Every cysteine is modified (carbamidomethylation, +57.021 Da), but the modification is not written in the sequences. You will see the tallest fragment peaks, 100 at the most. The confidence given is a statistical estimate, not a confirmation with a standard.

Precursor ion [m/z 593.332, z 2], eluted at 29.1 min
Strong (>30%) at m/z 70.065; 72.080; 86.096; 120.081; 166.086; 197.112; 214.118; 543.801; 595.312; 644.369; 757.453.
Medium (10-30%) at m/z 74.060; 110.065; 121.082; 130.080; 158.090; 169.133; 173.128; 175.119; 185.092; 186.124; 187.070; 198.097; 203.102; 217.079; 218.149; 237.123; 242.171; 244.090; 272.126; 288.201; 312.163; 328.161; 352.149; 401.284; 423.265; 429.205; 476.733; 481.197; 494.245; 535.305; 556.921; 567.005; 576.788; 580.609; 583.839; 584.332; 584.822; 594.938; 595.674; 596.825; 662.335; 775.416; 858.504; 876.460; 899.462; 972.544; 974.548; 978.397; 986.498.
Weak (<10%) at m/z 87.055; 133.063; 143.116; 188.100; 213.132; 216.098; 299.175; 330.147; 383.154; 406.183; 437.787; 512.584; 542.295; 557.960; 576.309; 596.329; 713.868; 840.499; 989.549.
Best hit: VNNTLGADILR 99%
Mods: none; Formula: C50H88N16O17; Intensity explained: 40%; Cleavages seen: 8 of 10; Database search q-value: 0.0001; From protein: Isoleucine--tRNA ligase (ileS, A0ABR6V7T1); Residues: 622-632; Residues the ladder does not order: G6-D8
Explained peaks: 175.119 -> y1 +R, 288.201 -> y2 +L, 401.284 -> y3 +I, 644.369 -> y6 +GAD, 757.453 -> y7 +L, 858.504 -> y8 +T, 972.544 -> y9 +N, 543.801 -> y10 2+ +N, 214.118 -> b2 +VN, 328.161 -> b3 +N, 429.205 -> b4 +T, 542.295 -> b5 +L, 158.090 -> y1-NH3, 840.499 -> y8-H2O, 186.124 -> a2, 584.332 -> precursor-H2O 2+, 584.822 -> precursor-NH3 2+, 244.090 -> int. GAD, 72.080 -> V immonium, 74.060 -> T immonium, 86.096 -> L/I immonium, 87.055 -> N immonium
Probably co-isolated: VPLTLTVEDAK (2+), giving 218.149 -> y2, 662.335 -> y6, 775.416 -> y7, 876.460 -> y8, 989.549 -> y9

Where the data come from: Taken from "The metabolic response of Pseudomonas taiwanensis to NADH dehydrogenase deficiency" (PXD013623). Derived from Pseudomonas taiwanensis. The sample: strain: VLB120; material: cells. The protein sample was treated with trypsin for digestion. What were the spectra measured on? 6550 iFunnel Q-TOF LC/MS.